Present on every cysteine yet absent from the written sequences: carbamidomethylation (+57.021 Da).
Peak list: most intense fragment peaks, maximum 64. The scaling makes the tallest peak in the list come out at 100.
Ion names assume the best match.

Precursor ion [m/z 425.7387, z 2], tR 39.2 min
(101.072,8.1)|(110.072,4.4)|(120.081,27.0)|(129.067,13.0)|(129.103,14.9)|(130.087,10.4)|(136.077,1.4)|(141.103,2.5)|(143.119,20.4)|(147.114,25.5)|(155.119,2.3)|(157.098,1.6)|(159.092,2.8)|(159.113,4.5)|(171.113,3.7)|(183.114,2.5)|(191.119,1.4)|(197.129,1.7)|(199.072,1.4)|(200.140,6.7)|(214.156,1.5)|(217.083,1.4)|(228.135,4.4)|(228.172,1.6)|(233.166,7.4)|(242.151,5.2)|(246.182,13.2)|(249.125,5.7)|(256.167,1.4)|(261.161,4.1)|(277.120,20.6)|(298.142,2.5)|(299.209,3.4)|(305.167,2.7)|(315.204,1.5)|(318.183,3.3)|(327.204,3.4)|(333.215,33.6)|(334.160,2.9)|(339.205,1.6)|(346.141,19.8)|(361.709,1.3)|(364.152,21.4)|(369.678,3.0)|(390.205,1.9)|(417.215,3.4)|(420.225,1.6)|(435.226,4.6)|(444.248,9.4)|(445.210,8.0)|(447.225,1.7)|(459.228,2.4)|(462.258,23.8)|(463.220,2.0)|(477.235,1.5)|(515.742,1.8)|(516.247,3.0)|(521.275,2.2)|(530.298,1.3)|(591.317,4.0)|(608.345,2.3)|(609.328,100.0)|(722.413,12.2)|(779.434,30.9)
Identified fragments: 609.328 is y5, 333.215 is y3, 779.434 is y7, 120.081 is imm(F), 147.114 is y1, 462.258 is y4, 364.152 is FQ[Deamidated]S internal, 277.120 is FQ[Deamidated] internal, 143.119 is GI-CO internal, 346.141 is FQ[Deamidated]S-H2O internal, 129.103 is y1-H2O, 246.182 is y2, 129.067 is b2, 722.413 is y6, 130.087 is y1-NH3, 444.248 is y4-H2O, 101.072 is a2, 233.166 is IF-CO internal, 249.125 is FQ[Deamidated]-CO internal, 242.151 is b3, 261.161 is IF internal, 591.317 is y5-H2O, 171.113 is GI internal, 318.183 is GIF internal, 305.167 is y5^2+, 463.220 is FQ[Deamidated]SV internal, 390.205 is IFQ[Deamidated] internal, 447.225 is GIFQ[Deamidated] internal, 228.172 is y2-H2O, 477.235 is IFQ[Deamidated]S internal, 214.156 is a3, 315.204 is y3-H2O, 199.072 is Q[Deamidated]S-H2O internal, 217.083 is Q[Deamidated]S internal, 361.709 is y6^2+
Possible peptides: {"AGIFQ[Deamidated]SVK": "near certain"}
Mods: deamidation on Q5; Elemental formula: C39H63N9O12; Calculated monoisotopic mass: 849.4596 Da; Precursor mass error: +3.8 ppm; Intensity explained: 84%; Bonds covered: 7 of 7

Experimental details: The sample material stems from Homo sapiens. Sample details: clinical group: histologically normal; time: adult; material: heart; extract: basic reversed-phase peptide fractionation; method: basic reversed-phase fractionation, LTQ Orbitrap Velos; fraction: 13. Proteolysis: trypsin. Fragmentation: HCD.